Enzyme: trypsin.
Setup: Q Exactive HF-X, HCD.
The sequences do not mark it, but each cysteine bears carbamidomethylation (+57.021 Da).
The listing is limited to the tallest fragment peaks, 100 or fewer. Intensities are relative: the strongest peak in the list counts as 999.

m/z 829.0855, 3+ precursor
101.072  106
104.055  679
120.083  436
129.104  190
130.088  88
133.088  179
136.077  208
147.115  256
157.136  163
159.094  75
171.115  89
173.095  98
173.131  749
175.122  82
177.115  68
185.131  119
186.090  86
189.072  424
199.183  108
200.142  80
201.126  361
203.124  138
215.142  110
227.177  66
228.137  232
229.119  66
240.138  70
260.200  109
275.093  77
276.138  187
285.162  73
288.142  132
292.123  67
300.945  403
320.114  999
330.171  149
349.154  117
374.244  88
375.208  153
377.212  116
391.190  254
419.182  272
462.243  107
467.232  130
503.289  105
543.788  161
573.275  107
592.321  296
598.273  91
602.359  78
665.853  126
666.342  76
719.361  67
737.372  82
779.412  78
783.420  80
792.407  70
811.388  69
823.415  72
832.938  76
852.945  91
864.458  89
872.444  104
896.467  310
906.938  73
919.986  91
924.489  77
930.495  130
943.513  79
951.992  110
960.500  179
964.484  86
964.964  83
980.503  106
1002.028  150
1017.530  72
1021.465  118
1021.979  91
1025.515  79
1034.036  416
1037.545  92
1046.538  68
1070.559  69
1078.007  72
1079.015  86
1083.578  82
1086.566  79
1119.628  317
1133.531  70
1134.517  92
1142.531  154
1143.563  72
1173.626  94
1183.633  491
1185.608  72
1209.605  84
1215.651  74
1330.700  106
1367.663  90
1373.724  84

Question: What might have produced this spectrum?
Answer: MGMVFQSFNLFPHM(ox)TVVENLK
How sure: 99%

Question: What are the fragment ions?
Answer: 320.114 b3, 173.131 int. TV-CO, 104.055 Imm-M, 1183.633 y10, 120.083 Imm-F, 189.072 b2, 1034.036 y17²⁺, 201.126 int. TV, 1119.628 y10-CH4SO, 896.467 y15²⁺, 592.321 y10²⁺, 419.182 b4, 147.115 y1, 391.190 a4, 228.137 int. NL, 129.104 y1-H2O, 276.138 int. FQ, 960.500 y16²⁺, 543.788 y9²⁺, 375.208 int. VFQ, 288.142 int. GMV, 665.853 y11²⁺, 349.154 int. SFN, 951.992 y16-NH3²⁺, 260.200 y2, 462.243 int. VFQS, 101.072 Imm-Q, 1330.700 y11, 503.289 y4, 852.945 y14²⁺, 374.244 y3, 130.088 y1-NH3, 1083.578 y18²⁺, 200.142 int. NL-CO, 1025.515 y17-NH3²⁺, 1086.566 y9, 779.412 y13²⁺, 602.359 y5, 823.415 prec-NH3³⁺, 292.123 a3, 229.119 int. VE

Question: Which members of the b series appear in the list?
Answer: b2, b3 and b4.

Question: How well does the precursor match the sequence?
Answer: Calculated m/z 829.0741 implies an error of +13.8 ppm.